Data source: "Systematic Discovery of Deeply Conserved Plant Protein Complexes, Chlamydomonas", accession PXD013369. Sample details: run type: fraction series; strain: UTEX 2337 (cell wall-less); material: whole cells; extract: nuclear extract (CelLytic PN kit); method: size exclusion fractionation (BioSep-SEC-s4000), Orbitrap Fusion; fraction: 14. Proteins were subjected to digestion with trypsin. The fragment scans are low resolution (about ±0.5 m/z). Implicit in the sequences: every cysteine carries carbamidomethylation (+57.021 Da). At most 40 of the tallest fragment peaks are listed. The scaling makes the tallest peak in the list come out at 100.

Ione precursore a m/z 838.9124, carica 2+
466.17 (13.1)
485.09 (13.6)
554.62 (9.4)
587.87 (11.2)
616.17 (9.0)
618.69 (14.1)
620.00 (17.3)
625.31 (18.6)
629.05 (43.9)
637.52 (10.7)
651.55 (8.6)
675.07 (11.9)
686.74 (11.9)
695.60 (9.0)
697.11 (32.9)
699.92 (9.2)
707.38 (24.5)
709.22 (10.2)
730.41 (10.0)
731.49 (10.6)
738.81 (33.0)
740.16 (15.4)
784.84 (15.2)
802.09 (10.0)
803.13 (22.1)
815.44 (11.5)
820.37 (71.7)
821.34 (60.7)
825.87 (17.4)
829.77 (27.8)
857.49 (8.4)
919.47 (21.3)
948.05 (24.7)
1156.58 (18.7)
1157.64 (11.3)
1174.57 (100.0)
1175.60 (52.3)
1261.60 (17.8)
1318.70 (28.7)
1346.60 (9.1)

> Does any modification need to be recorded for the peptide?
No.

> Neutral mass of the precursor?
(m/z − 1.00728) × 2 = 1675.810 Da.

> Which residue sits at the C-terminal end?
Lysine, symbol K.

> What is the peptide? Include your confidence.
VTSAGSPSAVLSECPSK - secure

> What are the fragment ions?
587.87 y11^2, 695.60 y14^2, 707.38 y6, 738.81 y15^2, 820.37 y7, 829.77 precursor-H2O^2, 857.49 b10, 919.47 y8, 1156.58 y11-H2O, 1157.64 y11-H2O iso1, 1174.57 y11, 1175.60 y11 iso1, 1261.60 y12, 1318.70 y13, 1346.60 b14